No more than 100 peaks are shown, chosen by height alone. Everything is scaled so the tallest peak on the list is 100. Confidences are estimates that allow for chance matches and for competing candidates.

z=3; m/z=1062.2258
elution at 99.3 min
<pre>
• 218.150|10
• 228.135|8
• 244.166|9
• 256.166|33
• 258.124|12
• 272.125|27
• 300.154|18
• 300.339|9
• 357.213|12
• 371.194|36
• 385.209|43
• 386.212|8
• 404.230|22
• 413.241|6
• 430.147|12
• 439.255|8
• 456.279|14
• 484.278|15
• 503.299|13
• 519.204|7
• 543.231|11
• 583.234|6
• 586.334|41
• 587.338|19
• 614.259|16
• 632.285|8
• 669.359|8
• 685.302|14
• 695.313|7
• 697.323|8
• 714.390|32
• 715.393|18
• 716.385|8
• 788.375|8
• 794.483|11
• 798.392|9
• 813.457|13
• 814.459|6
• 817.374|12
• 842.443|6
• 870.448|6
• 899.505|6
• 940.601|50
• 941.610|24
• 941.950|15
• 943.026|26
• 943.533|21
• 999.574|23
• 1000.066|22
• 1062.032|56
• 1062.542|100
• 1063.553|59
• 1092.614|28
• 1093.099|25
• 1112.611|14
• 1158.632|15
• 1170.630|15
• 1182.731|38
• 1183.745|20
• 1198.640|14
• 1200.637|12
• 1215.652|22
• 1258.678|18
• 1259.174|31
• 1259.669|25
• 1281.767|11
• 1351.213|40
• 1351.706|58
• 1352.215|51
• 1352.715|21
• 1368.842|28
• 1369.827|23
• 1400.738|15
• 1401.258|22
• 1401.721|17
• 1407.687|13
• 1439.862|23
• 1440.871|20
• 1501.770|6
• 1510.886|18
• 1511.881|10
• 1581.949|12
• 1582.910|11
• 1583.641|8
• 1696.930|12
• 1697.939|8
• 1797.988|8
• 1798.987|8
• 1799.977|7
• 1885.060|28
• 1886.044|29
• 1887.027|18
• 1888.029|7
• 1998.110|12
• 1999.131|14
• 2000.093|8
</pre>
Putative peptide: IAAEVGQSNMWISTDAAASVLEPLKVVWAK (very high, 99%)
Mods: none | Molecular formula: C144H230N36O43S | Monoisotopic mass: 3183.6638 Da | Error: -2.6 ppm | Cleavages seen: 20 of 29 | Protein: Bromodomain-containing protein 1 (Brd1, G5E8P1) | Residues: 907-936 | Protein's organism: Mus musculus | Precursor neutral mass: 3183.656 Da | Order not fixed by the main ion series: I1-A3, G6-Q7, S8-N9, L21-E22, P23-V26, A29-K30
Fragment annotation: y2 (218.150); y3 (404.230); y4 (503.299); y8 (940.601); y10 (1182.731); y11 (1281.767); y12 (1368.842); y13 (1439.862); y14 (1510.886); y15 (1581.949); y16 (1696.930); y17 (1797.988); y17 2+ (899.505); y18 (1885.060); y18 2+ (943.026); y19 (1998.110); y19 2+ (999.574); y20 2+ (1092.614); y23 2+ (1258.678); y25 2+ (1351.213); y26 2+ (1400.738); b3 (256.166); b4 (385.209); b5 (484.278); b7 (669.359); b9 (870.448); a4 (357.213); a9 (842.443); WA internal (258.124); AAE internal (272.125); AEV internal (300.154); AAEV internal (371.194); VLEP internal (439.255); SNMW internal (519.204); b4 isotope (386.212); y8 isotope (941.610); y18 2+ isotope (943.533); y23 2+ isotope (1259.174); y23 2+ 2nd isotope (1259.669); y25 2+ isotope (1351.706); y25 2+ 2nd isotope (1352.215); y25 2+ 3rd isotope (1352.715); y13 isotope (1440.871); y14 isotope (1511.881); y16 isotope (1697.939); y17 isotope (1798.987); y17 2nd isotope (1799.977)

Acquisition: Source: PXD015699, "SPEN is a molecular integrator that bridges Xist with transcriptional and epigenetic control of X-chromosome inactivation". Origin (species): Mus musculus. Conditions of this sample: material: nuclear extract; extract: GFP-trap immunoprecipitate. The protease here was trypsin. Peptides were fragmented with HCD and the spectra were recorded on Q Exactive HF-X.